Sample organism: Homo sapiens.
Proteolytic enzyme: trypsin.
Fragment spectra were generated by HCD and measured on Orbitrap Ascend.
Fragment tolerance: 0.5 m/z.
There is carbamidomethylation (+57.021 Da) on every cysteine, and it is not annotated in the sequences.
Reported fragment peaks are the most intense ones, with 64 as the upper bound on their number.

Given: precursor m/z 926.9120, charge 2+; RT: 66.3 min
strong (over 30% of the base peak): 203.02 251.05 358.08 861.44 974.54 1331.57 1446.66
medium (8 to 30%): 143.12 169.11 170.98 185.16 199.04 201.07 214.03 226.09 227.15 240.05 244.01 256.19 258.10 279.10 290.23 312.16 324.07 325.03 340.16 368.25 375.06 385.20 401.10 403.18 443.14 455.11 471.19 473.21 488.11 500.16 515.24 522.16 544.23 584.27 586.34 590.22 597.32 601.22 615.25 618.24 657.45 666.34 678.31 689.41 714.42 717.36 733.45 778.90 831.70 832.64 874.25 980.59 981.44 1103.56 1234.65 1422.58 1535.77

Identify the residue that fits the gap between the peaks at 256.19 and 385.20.
The match is glutamate (E): gap 129.01, residue mass 129.04.

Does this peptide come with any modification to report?
Yes. To be listed: a heavy SILAC label on K15.

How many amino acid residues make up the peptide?
Residue count: 15.

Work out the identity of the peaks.
1331.57 (y11) | 861.44 (y7) | 251.05 (a2) | 974.54 (y8) | 1446.66 (y12) | 714.42 (y6) | 1103.56 (y9) | 615.25 (y5) | 500.16 (y4) | 522.16 (b4) | 256.19 (y2) | 279.10 (b2) | 1234.65 (y10) | 666.34 (y11++) | 385.20 (y3) | 601.22 (b5-H2O) | 597.32 (y5-H2O) | 368.25 (y3-NH3)

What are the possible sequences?
FMQDPMEIFVDDETK[+8.0142] - confident

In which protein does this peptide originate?
Spliceosome RNA helicase DDX39B (DDX39B, Q13838), residues 242 to 256.

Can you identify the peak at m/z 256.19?
The peak at m/z 256.19 comes from y2, that is, the last 2 residues (TK), charge 1+.

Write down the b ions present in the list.
b2 and b4.